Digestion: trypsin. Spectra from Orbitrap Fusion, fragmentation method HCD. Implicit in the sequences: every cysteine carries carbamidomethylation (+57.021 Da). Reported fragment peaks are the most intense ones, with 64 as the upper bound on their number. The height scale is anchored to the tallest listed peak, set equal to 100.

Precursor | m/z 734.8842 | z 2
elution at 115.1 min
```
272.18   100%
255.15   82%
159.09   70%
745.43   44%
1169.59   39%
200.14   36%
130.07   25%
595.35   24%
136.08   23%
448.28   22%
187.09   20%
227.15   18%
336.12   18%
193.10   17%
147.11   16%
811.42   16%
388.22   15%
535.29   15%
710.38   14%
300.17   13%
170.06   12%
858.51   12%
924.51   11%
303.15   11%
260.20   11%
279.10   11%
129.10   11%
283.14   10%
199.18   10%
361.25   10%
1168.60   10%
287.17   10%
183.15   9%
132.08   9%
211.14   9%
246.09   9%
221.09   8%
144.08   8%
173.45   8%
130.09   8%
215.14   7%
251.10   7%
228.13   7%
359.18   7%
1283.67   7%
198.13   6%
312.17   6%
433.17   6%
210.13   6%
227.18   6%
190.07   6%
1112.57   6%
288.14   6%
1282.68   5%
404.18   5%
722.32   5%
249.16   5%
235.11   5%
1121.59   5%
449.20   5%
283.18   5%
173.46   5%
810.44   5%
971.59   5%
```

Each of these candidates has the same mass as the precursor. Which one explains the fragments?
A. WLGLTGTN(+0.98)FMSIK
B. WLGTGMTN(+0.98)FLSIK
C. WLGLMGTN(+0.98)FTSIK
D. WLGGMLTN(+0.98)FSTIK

Select D (WLGGMLTN(+0.98)FSTIK). Looking at matched b and y ions, we get 6 for A, 6 for B, 10 for C and 12 for D.

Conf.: good, 90%
What each peak is: 129.10 is y1-H2O, 130.09 is y1-NH3, 147.11 is y1, 159.09 is imm(W), 228.13 is internal LGG, 246.09 is internal GGM, 260.20 is y2, 272.18 is a2, 300.17 is b2, 359.18 is internal LGGM, 361.25 is y3, 448.28 is y4, 595.35 is y5, 710.38 is y6, 811.42 is y7, 924.51 is y8, 1112.57 is y10, 1169.59 is y11, 1282.68 is y12, 1283.67 is y12 iso1